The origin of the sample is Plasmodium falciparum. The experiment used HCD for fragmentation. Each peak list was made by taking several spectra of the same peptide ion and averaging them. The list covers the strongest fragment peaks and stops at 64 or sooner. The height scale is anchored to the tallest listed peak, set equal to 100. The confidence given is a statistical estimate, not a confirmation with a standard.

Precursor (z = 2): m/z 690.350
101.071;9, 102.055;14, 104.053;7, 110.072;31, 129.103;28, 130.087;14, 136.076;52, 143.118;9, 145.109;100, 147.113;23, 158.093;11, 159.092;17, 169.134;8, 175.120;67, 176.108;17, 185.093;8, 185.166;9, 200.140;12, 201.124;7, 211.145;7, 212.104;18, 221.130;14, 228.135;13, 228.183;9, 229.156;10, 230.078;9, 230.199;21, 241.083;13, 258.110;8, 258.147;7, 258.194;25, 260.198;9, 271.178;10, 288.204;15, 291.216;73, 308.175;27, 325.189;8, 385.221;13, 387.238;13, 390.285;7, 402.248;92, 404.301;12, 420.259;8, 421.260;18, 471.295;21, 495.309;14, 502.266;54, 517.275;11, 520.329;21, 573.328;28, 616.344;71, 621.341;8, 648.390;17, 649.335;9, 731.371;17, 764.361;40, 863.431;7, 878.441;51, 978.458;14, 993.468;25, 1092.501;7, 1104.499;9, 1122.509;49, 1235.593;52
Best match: (+144.10)-IEDFDVDNIR
Probability: 0.99
Elemental formula: C57[13C]3H94N15[15N]O21
Matched intensity: 55%
Residues the ladder does not order: none
Peak assignments:
- 145.11: whole tag
- 402.25: y3
- 616.34: y5
- 175.12: y1
- 502.27: b3
- 878.44: y7
- 1122.51: y9
- 764.36: b5
- 993.47: y8
- 258.19: b1
- 230.20: a1
- 731.37: y6
- 288.20: y2
- 978.46: b7
- 102.06: E immonium
- 385.22: y3-NH3
- 387.24: b2
- 228.14: int NI
- 200.14: int NI-CO
- 517.28: y4
- 158.09: y1-NH3
- 271.18: y2-NH3
- 230.08: int DN
- 1104.50: y9-H2O
- 649.34: b4
- 621.34: a4
- 863.43: b6
- 1092.50: b8